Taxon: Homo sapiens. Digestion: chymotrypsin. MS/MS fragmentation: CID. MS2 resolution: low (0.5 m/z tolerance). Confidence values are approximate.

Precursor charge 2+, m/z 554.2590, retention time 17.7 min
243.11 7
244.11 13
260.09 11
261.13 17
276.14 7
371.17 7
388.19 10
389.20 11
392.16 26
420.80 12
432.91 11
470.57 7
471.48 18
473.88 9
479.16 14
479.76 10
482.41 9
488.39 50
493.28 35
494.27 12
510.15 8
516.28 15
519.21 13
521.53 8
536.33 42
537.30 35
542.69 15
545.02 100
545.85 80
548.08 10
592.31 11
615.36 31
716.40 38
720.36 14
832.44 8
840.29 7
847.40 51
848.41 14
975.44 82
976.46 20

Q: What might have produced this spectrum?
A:
#1 SGNEKVTMQN (almost certain, 99%)

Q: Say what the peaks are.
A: 243.11 (y2-H2O+), 244.11 (y2-NH3+), 261.13 (y2+), 371.17 (b4-NH3+), 388.19 (b4+), 392.16 (y3+), 482.41 (y8++), 488.39 (b9++), 493.28 (y4+), 494.27 (y4+ 13C), 516.28 (b5+), 545.02 (precursor-H2O++), 592.31 (y5+), 615.36 (b6+), 716.40 (b7+), 720.36 (y6+), 832.44 (y7-NH3+), 847.40 (b8+), 848.41 (b8+ 13C), 975.44 (b9+), 976.46 (b9+ 13C)

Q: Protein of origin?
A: Keratin, type I cytoskeletal 25 (KRT25, Q7Z3Z0), residues 76 to 85 (other genes whose proteins hold it: 4).

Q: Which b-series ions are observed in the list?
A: b4, b5, b6, b7, b8 and b9.

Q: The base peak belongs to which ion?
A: Ion precursor-H2O++ is the peak at m/z 545.02: the whole peptide after loss of water.

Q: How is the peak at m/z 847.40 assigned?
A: m/z 847.40, ion b8+, the first 8 residues (SGNEKVTM), charge 1+.